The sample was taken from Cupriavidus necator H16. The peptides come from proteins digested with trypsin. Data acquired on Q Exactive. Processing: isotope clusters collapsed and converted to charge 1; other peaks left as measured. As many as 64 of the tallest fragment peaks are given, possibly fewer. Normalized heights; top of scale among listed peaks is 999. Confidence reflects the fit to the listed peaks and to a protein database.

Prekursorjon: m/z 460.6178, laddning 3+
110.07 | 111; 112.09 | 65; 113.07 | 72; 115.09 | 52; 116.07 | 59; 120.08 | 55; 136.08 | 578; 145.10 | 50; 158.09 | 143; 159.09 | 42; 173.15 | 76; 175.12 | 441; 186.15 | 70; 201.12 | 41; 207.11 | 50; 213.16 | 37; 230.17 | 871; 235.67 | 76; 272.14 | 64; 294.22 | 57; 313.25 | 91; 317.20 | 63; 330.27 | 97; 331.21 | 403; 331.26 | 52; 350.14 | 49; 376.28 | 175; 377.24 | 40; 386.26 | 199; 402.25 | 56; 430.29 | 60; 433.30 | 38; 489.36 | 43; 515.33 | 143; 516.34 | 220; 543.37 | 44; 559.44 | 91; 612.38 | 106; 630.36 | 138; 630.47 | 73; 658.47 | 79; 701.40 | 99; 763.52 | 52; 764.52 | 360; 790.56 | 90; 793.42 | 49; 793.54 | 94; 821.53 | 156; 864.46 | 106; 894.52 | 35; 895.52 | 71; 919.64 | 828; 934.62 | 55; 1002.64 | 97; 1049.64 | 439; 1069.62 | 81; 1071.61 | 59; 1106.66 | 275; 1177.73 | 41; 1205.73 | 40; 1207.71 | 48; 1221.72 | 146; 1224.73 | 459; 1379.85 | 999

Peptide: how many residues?
8 residues in total.

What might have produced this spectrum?
(+229.16)-K(+229.16)AYLDGVR
Chance of being right: 0.99

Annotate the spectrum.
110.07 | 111 none; 112.09 | 65 R-NH3 immonium; 113.07 | 72 none; 115.09 | 52 none; 116.07 | 59 none; 120.08 | 55 none; 136.08 | 578 Y immonium; 145.10 | 50 none; 158.09 | 143 y1-NH3; 159.09 | 42 none; 173.15 | 76 none; 175.12 | 441 y1; 186.15 | 70 none; 201.12 | 41 none; 207.11 | 50 none; 213.16 | 37 none; 230.17 | 871 tag ion; 235.67 | 76 none; 272.14 | 64 none; 294.22 | 57 b1++; 313.25 | 91 none; 317.20 | 63 none; 330.27 | 97 none; 331.21 | 403 y3; 331.26 | 52 none; 350.14 | 49 none; 376.28 | 175 none; 377.24 | 40 none; 386.26 | 199 none; 402.25 | 56 none; 430.29 | 60 none; 433.30 | 38 none; 489.36 | 43 none; 515.33 | 143 none; 516.34 | 220 none; 543.37 | 44 none; 559.44 | 91 a1; 612.38 | 106 none; 630.36 | 138 none; 630.47 | 73 a2; 658.47 | 79 b2; 701.40 | 99 none; 763.52 | 52 none; 764.52 | 360 none; 790.56 | 90 none; 793.42 | 49 y7; 793.54 | 94 a3; 821.53 | 156 b3; 864.46 | 106 none; 894.52 | 35 none; 895.52 | 71 none; 919.64 | 828 none; 934.62 | 55 b4; 1002.64 | 97 none; 1049.64 | 439 b5; 1069.62 | 81 none; 1071.61 | 59 none; 1106.66 | 275 b6; 1177.73 | 41 a7; 1205.73 | 40 b7; 1207.71 | 48 none; 1221.72 | 146 none; 1224.73 | 459 none; 1379.85 | 999 precursor

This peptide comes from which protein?
YciI family protein (H16_B1585, Q0K0V2), residues 89 to 96.

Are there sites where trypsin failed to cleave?
1 found, after K1.

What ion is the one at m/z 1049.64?
The peak at m/z 1049.64 comes from b5, that is, the first 5 residues (KAYLD), charge 1+.

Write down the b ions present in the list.
b1, b2, b3, b4, b5, b6 and b7.